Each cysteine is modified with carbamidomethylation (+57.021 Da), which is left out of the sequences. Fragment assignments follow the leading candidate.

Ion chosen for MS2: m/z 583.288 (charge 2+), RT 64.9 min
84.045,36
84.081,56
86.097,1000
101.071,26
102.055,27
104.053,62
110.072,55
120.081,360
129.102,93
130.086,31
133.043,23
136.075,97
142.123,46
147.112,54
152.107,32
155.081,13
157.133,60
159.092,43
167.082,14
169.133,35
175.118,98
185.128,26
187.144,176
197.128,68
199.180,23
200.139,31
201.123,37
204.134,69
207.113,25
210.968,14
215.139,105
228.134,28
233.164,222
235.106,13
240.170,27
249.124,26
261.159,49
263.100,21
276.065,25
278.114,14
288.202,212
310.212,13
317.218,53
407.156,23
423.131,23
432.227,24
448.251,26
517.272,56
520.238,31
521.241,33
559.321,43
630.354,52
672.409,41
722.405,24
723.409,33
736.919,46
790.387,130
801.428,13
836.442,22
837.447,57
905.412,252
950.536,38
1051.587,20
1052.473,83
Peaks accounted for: y1 +R at 175.118, y2 +I at 288.202, y4 +ND at 517.272, y5 +L at 630.354, y6 +C at 790.387, y7 +D at 905.412, y8 +F at 1052.473, b2 +IF at 261.159, a2 at 233.164, int LN-CO at 200.139, int LN at 228.134, int FD-CO at 235.106, int FD at 263.100, int DC at 276.065, int FDC at 423.131, imm(L/I) at 86.097, imm(F) at 120.081, imm(C(cam)) at 133.043
Peptide: IFDCLNDIR - 0.50; alternatively IFDCLNDLR - 0.50

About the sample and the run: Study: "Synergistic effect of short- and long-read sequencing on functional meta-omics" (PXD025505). Sample conditions: organism: human gut metagenome; material: feces; clinical group: healthy; extract: protein fraction from sequential DNA/RNA/protein extraction, in-gel tryptic digest. Enzymatic digestion was performed using trypsin. Acquisition instrument: Q Exactive HF.